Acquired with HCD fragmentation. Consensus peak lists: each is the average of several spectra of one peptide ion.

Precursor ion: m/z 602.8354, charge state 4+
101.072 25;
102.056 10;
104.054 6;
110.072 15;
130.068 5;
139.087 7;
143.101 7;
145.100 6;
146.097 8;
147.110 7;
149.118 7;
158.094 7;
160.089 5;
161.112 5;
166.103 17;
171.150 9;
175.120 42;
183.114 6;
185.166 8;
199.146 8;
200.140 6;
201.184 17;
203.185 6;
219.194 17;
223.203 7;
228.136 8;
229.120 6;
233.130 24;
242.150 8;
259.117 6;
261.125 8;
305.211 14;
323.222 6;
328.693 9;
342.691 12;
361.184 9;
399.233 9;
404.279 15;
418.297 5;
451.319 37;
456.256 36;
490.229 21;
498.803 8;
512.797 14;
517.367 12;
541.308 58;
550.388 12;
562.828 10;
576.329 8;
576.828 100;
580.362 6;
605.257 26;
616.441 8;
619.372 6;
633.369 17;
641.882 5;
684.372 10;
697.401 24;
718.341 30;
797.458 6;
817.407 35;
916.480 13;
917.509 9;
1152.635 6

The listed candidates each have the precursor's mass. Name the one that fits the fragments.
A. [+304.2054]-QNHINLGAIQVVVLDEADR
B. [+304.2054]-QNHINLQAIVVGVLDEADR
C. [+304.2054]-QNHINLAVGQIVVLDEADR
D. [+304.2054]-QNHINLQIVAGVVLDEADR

A
Matched b and y ions stand at 18 for A, 14 for B, 13 for C and 16 for D.

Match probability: 99%
Labelled peaks: immonium Q (101.07); immonium E (102.06); immonium H (110.07); y1-NH3 (158.09); int(VV-CO) (171.15); y1 (175.12); int(VV) (199.15); int(IN-CO) (200.14); int(IN) (228.14); int(LD) (229.12); int(IQ) (242.15); intact tag (305.21); b3^2 (342.69); y3 (361.18); b4^2 (399.23); b5^2 (456.26); y4 (490.23); b6^2 (512.80); b7^2 (541.31); b8^2 (576.83); y5 (605.26); b9^2 (633.37); b3 (684.37); b10^2 (697.40); y6 (718.34); b4 (797.46); y7 (817.41); y8 (916.48); b8 (1152.64)